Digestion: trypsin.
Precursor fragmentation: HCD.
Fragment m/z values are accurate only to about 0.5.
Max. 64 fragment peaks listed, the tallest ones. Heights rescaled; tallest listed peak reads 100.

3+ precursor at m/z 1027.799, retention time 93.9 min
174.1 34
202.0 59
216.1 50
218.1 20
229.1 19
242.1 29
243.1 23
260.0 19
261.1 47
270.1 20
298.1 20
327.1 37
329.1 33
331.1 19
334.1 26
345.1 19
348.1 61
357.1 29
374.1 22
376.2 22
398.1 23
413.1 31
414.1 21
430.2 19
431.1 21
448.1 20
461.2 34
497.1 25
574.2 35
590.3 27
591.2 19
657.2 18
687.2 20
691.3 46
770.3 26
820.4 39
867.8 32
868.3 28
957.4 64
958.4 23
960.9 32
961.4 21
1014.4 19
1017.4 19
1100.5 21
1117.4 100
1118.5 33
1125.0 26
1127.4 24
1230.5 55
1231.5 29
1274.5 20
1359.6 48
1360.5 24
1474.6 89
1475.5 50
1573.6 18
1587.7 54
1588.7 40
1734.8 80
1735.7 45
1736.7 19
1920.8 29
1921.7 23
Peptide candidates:
* NSGDGC(+57.02)LESQLSVFLDEIC(+57.02)HETELSNK [0.99]
Molecular formula: C127H201N35O50S2
Intensity explained: 71%
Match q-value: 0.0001
Measured neutral mass: 3080.375 Da
Stretches of unproven order: N1-S2, G3-D4, C6-E8, S9-Q10, S12-V13, N26-K27
What each peak is:
261.1 → y2
348.1 → y3
461.2 → y4
590.3 → y5
691.3 → y6
820.4 → y7
957.4 → y8
1117.4 → y9
1230.5 → y10
1359.6 → y11
1474.6 → y12
1587.7 → y13
1734.8 → y14
867.8 → y14++
1920.8 → y16
960.9 → y16++
1017.4 → y17++
1125.0 → y19++
202.0 → b2
374.1 → b4
431.1 → b5
216.1 → b5++
331.1 → y3-NH3
1100.5 → y9-NH3
242.1 → b3-NH3
357.1 → b4-NH3
413.1 → b5-H2O
574.2 → b6-NH3
687.2 → b7-NH3
174.1 → a2
958.4 → y8 isotope
1118.5 → y9 isotope
1360.5 → y11 isotope
1475.5 → y12 isotope
1588.7 → y13 isotope
1735.7 → y14 isotope
1921.7 → y16 isotope